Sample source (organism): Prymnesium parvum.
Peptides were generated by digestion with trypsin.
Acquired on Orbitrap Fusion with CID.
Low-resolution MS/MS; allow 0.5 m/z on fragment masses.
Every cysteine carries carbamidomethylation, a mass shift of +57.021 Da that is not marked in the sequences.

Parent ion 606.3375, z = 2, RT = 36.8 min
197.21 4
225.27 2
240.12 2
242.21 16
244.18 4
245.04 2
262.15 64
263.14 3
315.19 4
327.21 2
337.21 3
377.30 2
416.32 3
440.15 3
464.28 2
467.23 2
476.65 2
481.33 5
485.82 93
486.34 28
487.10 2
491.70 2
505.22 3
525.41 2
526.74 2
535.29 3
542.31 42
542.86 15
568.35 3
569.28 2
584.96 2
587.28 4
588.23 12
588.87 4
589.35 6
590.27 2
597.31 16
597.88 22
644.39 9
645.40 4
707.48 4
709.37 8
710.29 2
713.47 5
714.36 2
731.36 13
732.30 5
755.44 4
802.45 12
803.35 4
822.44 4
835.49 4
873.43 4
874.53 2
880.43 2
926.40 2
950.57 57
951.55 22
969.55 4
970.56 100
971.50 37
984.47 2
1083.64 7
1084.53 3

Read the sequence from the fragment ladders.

The precursor ion (m/z 606.3375, charge 2+) has a neutral mass of 1210.660 Da.

The y series is read from the C-terminus and starts from water plus a proton (19.018):
y2 262.15: +243.13 = possibly D + K/Q, or E + N, or G + W, or R + S (order not shown)
y3 377.30: +115.15 = D
y5 587.28: +209.98 = possibly L/I + P (order not shown)
y6 644.39: +57.11 = G
y7 731.36: +86.97 = S
y8 802.45: +71.09 = A
y9 873.43: +70.98 = A
y10 970.56: +97.13 = P
y11 1083.64: +113.08 = L/I
Difference between MH+ and the last y ion: 128.03 = K/Q

Stepping through the b ions from the N-terminus, beginning from a proton (1.007):
b2 242.21: +241.20 = possibly K/Q + L/I (order not shown)
b 481.33: +239.12 = an unresolved gap
b 568.35: +87.02 = S
b 835.49: +267.14 = an unresolved gap
b 950.57: +115.08 = D
The last b ion falls 243.09 short of MH+ minus water, which corresponds to possibly D + K/Q, or E + N, or G + W, or R + S (order not shown)

Partial sequence: (K/Q)LPAASG[gap 209.98]D[gap 243.13]. L stands for leucine or isoleucine, which have the same mass.

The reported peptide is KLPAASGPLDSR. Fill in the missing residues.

- PL: calculated 210.137, observed 209.98
- SR: calculated 243.133, observed 243.13
Peptide mass: 1210.667 Da (calculated).

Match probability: 99%
Marked peaks: 242.21 is b2, 244.18 is y2-H2O, 262.15 is y2, 377.30 is y3, 464.28 is b5-NH3, 481.33 is b5, 485.82 is y10 2+, 542.31 is y11 2+, 568.35 is b6, 587.28 is y5, 597.31 is precursor-H2O 2+, 644.39 is y6, 645.40 is y6 iso1, 713.47 is y7-H2O, 731.36 is y7, 732.30 is y7 iso1, 802.45 is y8, 803.35 is y8 iso1, 835.49 is b9, 873.43 is y9, 874.53 is y9 iso1, 950.57 is b10, 951.55 is b10 iso1, 970.56 is y10, 971.50 is y10 iso1, 1083.64 is y11, 1084.53 is y11 iso1